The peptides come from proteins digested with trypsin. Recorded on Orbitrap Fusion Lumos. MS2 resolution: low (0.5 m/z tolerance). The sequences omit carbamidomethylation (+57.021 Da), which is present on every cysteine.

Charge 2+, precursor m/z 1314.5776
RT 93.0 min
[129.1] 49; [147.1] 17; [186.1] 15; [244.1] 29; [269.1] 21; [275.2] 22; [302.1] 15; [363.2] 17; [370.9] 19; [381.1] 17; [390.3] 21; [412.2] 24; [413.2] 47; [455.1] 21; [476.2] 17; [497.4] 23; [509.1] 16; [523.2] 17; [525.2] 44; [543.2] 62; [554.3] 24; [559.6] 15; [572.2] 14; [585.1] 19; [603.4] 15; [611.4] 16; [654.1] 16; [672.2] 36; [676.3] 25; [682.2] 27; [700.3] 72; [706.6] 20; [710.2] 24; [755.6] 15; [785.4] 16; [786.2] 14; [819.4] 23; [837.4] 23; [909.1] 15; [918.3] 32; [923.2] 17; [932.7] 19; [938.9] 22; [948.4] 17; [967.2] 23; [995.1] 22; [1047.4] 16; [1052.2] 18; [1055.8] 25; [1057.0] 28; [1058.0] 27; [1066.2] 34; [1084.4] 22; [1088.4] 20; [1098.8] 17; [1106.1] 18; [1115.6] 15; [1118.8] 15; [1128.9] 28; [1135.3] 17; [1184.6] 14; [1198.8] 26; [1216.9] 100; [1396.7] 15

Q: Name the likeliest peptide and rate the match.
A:
1. WDKIELS[Phospho]DDS[Phospho]DVEVHPNVDKK - 99%

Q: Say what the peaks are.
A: 129.1 [y1-H2O], 147.1 [y1], 275.2 [y2], 302.1 [b2], 390.3 [y3], 412.2 [b3-H2O], 413.2 [b3-NH3], 525.2 [b4-H2O], 543.2 [b4], 603.4 [y5], 654.1 [b5-H2O], 672.2 [b5], 682.2 [y6-H2O], 700.3 [y6], 785.4 [b6], 819.4 [y7-H2O], 837.4 [y7], 918.3 [y8-H2O], 1084.4 [b9-H3PO4]

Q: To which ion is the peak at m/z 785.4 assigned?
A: The annotation at m/z 785.4 is b6, which stands for the first 6 residues (WDKIEL), charge 1+.